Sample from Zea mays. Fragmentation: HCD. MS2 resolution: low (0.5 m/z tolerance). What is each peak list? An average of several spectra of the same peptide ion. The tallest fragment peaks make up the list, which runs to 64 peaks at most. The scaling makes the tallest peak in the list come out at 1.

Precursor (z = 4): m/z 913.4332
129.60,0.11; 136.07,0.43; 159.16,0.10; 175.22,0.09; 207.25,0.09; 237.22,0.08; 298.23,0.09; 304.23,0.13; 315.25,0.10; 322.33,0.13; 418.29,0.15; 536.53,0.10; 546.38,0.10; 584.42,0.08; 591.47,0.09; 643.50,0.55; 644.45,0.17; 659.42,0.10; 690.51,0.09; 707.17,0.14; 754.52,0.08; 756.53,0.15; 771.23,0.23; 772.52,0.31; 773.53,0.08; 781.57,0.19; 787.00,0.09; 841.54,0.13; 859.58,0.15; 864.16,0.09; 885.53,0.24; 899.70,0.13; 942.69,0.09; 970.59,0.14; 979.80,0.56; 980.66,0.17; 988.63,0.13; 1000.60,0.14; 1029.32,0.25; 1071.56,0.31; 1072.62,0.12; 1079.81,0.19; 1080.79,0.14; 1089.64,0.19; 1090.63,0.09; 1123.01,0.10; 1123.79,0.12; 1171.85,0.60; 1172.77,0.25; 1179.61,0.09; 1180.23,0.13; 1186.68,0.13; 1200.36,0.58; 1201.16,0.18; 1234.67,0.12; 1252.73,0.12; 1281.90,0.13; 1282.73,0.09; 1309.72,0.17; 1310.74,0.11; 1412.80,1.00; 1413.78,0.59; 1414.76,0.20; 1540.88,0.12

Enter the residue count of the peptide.
Residue count: 31.

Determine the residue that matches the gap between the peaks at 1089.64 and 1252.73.
They sit 163.09 apart, and that matches tyrosine (Y) (residue mass 163.06).

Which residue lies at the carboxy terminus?
Arginine, i.e. R.

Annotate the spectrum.
175.22 [y1]; 304.23 [y2]; 546.38 [y4]; 643.50 [y5]; 322.33 [y5++]; 756.53 [y6]; 885.53 [y7]; 1000.60 [y8]; 1186.68 [y9]; 1412.80 [y11]; 707.17 [y11++]; 1540.88 [y12]; 771.23 [y12++]; 864.16 [y13++]; 899.70 [y14++]; 979.80 [y15++]; 1029.32 [y16++]; 1079.81 [y17++]; 1123.01 [y18++]; 1171.85 [y19++]; 781.57 [y19+++]; 1200.36 [y20++]; 1281.90 [y21++]; 659.42 [b6]; 772.52 [b7]; 859.58 [b8]; 988.63 [b9]; 1089.64 [b10]; 1252.73 [b11]; 1309.72 [b12]; 584.42 [b5-H2O]; 754.52 [b7-H2O]; 841.54 [b8-H2O]; 1234.67 [b11-H2O]; 970.59 [b9-H2O or y15-H2O++]; 1071.56 [b10-H2O or y27+++]; 136.07 [immonium Y]; 159.16 [immonium W]; 644.45 [y5 13C]; 773.53 [b7 13C]; 1090.63 [b10 13C]; 1310.74 [b12 13C]; 1413.78 [y11 13C]

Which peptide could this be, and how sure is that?
VTHTYGLSETYGPSTVC(+57.02)AWKPEWDELPLEER (very strong)

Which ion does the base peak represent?
That's y11 at m/z 1412.80, in other words the last 11 residues (PEWDELPLEER), charge 1+.